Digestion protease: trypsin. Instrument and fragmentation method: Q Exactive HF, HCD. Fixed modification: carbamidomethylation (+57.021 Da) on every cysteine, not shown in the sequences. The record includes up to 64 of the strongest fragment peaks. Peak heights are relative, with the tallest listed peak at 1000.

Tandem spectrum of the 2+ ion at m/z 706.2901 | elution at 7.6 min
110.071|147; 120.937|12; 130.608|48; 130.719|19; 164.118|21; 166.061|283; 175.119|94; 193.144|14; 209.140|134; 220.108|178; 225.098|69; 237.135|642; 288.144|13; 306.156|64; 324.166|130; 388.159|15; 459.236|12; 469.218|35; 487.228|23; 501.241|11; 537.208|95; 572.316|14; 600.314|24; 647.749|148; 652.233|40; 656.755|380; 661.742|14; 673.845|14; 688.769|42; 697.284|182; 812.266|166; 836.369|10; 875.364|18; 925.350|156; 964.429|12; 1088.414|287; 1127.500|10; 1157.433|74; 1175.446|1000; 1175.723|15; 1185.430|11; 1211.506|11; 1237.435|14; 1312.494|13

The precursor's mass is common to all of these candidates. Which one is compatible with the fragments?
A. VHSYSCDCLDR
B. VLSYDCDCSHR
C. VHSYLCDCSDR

C fits best.

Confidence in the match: 0.99
Explained peaks: 110.071 = Imm-H; 175.119 = y1; 209.140 = a2; 225.098 = HS internal; 237.135 = b2; 306.156 = b3-H2O; 324.166 = b3; 388.159 = HSY internal; 459.236 = a4; 469.218 = b4-H2O; 487.228 = b4; 537.208 = y4; 572.316 = a5; 600.314 = b5; 647.749 = y10-H2O^2; 652.233 = y5; 656.755 = y10^2; 697.284 = precursor-H2O^2; 812.266 = y6; 875.364 = b7; 925.350 = y7; 1088.414 = y8; 1157.433 = y9-H2O; 1175.446 = y9; 1312.494 = y10